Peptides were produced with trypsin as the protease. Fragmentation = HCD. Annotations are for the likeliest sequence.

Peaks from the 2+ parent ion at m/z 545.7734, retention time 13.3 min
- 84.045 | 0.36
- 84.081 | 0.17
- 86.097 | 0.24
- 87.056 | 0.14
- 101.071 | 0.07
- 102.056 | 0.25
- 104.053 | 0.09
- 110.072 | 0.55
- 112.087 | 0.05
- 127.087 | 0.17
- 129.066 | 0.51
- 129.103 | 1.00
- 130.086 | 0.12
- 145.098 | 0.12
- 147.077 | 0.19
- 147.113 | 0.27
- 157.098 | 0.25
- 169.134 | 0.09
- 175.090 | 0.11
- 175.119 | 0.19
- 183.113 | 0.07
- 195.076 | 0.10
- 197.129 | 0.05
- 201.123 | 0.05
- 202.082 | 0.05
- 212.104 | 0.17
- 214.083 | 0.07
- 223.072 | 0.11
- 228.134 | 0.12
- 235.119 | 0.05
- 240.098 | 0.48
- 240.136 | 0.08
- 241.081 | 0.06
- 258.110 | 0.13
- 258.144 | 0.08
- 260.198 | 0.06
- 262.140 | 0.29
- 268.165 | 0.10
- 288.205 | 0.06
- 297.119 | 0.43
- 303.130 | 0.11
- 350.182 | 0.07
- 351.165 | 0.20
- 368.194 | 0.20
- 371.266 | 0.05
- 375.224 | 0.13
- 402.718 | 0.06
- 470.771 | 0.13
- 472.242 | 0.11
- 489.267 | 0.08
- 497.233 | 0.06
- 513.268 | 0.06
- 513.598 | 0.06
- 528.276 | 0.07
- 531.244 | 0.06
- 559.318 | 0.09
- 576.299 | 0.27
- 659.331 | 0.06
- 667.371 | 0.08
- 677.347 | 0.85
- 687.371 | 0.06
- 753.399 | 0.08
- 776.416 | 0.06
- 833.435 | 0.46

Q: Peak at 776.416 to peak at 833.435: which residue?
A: The observed gap, 57.019, agrees with the residue mass of glycine (G), 57.021.

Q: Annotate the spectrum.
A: 129.103 is y1-H2O, 677.347 is y6, 240.098 is b2-H2O, 833.435 is y8, 297.119 is b3-H2O, 84.045 is Imm-E-H2O, 262.140 is y2, 147.113 is y1, 576.299 is y5, 102.056 is a1, 86.097 is Imm-L/I, 84.081 is Imm-K-NH3, 87.056 is Imm-N, 258.110 is b2, 375.224 is y3, 130.086 is y1-NH3, 303.130 is internal-TSN, 472.242 is y4-NH3, 240.136 is internal-GVT-H2O, 489.267 is y4, 258.144 is internal-GVT, 101.071 is Imm-Q, 776.416 is y7, 241.081 is b2-NH3, 497.233 is b5-H2O, 659.331 is y6-H2O

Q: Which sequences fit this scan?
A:
1) EQGVTSNLDK | 99%

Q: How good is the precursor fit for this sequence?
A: Expected m/z 545.7724; deviation +1.9 ppm.

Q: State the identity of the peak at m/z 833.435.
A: m/z 833.435 is labelled y8, which refers to the last 8 residues (GVTSNLDK), charge 1+.

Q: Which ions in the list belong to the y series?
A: y1, y2, y3, y4, y5, y6, y7 and y8.